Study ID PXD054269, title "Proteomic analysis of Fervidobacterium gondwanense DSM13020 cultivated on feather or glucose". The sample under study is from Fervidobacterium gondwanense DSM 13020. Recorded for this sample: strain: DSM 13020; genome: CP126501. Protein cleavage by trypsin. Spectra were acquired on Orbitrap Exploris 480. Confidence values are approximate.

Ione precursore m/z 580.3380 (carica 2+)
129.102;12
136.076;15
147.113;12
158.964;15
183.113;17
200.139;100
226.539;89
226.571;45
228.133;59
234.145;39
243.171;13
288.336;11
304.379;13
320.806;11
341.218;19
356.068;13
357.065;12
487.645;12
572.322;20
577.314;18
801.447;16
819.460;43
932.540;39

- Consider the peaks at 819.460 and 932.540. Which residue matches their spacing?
  The peaks are 113.080 apart, matching leucine or isoleucine (L/I) with residue mass 113.084.

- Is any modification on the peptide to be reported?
  No, there is none to report.

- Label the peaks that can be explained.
  m/z 147.113: y1 +K
m/z 234.145: y2 +S
m/z 577.314: y5 +ETI
m/z 819.460: y7 +NK
m/z 932.540: y8 +I
m/z 228.133: b2 +NL
m/z 341.218: b3 +I
m/z 129.102: y1-H2O
m/z 801.447: y7-H2O
m/z 200.139: a2

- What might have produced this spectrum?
  NLINKETISK (very strong, 99%)

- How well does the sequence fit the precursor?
  Theory gives m/z 580.3377; the error is then +0.5 ppm.